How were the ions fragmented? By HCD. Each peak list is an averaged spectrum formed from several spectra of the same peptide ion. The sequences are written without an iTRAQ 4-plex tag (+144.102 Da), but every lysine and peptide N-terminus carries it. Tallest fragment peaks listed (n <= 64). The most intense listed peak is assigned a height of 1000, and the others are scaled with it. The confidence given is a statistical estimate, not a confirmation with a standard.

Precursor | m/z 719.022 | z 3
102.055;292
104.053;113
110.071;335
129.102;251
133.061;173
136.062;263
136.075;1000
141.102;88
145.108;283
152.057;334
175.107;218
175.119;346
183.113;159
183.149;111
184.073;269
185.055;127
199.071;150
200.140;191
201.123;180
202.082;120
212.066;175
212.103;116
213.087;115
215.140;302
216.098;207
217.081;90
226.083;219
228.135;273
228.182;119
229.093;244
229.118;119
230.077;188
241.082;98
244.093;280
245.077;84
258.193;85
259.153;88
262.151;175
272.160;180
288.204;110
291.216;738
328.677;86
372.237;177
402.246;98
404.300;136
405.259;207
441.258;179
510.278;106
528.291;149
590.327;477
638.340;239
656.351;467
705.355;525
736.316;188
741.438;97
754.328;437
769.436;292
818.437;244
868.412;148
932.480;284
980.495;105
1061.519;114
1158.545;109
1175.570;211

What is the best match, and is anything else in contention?
LNS[Phospho]SQLLNENLDNTLSR (high)

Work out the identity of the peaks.
102.055 = immonium E, 145.108 = tag ion, 175.119 = y1, 258.193 = b1, 262.151 = y2, 372.237 = b2, 441.258 = b3-98, 528.291 = b4-98, 590.327 = y5, 656.351 = b5-98, 705.355 = y6, 736.316 = b5-18, 754.328 = b5, 769.436 = b6-98, 818.437 = y7, 932.480 = y8, 980.495 = b7, 1061.519 = y9, 1158.545 = y10-17, 1175.570 = y10